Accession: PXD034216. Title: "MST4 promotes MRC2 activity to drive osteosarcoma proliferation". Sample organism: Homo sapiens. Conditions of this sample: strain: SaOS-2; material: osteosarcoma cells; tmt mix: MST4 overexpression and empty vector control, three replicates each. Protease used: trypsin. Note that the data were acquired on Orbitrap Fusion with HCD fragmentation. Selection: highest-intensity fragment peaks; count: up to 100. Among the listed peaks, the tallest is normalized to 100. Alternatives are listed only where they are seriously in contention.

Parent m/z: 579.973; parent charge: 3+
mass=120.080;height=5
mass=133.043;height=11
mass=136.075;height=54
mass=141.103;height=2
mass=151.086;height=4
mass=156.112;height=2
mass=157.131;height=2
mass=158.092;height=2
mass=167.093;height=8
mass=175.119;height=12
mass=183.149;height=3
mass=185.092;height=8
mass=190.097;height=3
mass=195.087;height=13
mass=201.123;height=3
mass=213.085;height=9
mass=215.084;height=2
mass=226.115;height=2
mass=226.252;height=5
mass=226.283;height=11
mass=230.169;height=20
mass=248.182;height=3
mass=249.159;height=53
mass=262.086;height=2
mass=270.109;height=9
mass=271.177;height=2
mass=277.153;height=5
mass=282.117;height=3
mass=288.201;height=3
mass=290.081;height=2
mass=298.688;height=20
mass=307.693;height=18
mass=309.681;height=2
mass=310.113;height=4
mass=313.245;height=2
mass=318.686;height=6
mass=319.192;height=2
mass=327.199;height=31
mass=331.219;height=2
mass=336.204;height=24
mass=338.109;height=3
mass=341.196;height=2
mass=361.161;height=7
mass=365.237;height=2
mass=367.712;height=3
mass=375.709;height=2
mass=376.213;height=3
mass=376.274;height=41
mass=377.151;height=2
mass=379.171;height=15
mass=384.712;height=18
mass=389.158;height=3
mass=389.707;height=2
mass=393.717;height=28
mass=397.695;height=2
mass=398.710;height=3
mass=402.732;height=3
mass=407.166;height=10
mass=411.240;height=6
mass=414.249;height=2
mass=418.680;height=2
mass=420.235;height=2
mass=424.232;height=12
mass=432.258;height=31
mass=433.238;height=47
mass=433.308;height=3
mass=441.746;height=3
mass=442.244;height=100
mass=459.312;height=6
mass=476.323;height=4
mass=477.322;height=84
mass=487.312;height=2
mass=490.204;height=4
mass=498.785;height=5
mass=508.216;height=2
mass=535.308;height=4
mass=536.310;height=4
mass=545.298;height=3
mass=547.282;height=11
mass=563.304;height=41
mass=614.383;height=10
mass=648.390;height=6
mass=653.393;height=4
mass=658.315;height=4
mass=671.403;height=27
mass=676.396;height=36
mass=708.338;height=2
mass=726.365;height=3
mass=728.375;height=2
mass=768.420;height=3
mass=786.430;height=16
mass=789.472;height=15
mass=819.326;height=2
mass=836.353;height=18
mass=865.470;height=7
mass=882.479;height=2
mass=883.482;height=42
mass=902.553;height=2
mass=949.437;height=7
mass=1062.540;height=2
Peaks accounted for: y1+ +R 175.12 | y2+ +L 288.20 | y5+ +DGS 547.28 | y7+ +C[+57.0215]E 836.35 | y7++ 418.68 | y8+ +L 949.44 | b1+ +[+229.1629]-T 331.22 | b3+ +TM 563.30 | b5+ +IL 789.47 | b6+ +L 902.55 | y1-NH3+ 158.09 | y2-NH3+ 271.18 | y6-H2O+ 658.32 | y7-NH3+ 819.33 | b2-H2O+ 414.25 | b3-H2O+ 545.30 | a3+ 535.31 | immonium C(cam) 133.04 | cleaved tag 230.17
Match: [+229.1629]-TTMILLC[+57.0215]EDGSLR
Reliability: 99%
Modified residues: a TMT 6/10/11-plex tag on the N-terminus and carbamidomethylation on C7
Chemical formula: C70[13C]4H129N18[15N]O24S2
Calculated monoisotopic mass: 1736.9004 Da
Backbone bonds with an ion: 7 of 12
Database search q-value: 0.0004
From protein: E3 ubiquitin-protein ligase UBR4 (UBR4, Q5T4S7)
Organism: Homo sapiens
Measured neutral mass: 1736.897 Da